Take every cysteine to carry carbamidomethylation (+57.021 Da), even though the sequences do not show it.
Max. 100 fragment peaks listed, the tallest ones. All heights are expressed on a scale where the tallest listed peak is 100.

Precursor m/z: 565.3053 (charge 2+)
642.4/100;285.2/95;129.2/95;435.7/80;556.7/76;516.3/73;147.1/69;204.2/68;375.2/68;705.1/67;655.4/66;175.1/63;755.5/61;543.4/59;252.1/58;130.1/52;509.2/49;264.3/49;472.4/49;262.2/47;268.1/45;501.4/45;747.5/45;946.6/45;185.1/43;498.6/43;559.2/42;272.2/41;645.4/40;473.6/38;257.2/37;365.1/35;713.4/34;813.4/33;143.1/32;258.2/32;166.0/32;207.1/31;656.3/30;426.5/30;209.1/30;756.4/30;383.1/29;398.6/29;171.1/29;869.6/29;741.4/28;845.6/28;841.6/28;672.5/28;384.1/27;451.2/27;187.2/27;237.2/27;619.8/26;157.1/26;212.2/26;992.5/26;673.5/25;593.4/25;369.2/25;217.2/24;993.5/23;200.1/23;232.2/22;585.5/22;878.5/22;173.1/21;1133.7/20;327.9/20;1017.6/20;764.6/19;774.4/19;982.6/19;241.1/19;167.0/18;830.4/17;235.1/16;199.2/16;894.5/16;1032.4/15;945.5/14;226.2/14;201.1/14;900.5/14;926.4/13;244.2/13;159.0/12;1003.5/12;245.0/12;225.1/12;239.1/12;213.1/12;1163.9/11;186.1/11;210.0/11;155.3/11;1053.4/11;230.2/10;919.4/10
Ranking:
#1 M[+15.9949]NIIGNPGVAK (confident)
Calculated monoisotopic mass: 1128.5961 Da; Precursor error: -0.1 ppm; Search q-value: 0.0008; Source protein: Alkyl hydroperoxide reductase AhpD (ahpD, Q50441); Position in protein: 104-114; Taxon: Mycolicibacterium smegmatis; Stretches of unproven order: N6-G8, V9-A10
Fragment annotation:
147.1: y1
585.5: y6
642.4: y7
755.5: y8
982.6: y10
262.2: b2
375.2: b3
813.4: b8
129.2: y1-H2O
200.1: y2-H2O
244.2: b2-H2O
894.5: b9-H2O
556.7: parent-H2O++

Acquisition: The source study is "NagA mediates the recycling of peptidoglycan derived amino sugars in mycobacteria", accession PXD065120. Species sampled: Mycolicibacterium smegmatis. Sample details: material: whole cells; medium: Middlebrook 7H9; time: mid-exponential phase (OD600 0.8); genotype: wild type. The digest was prepared with trypsin. Source instrument: Orbitrap Fusion. MS2 resolution: low (0.5 m/z tolerance).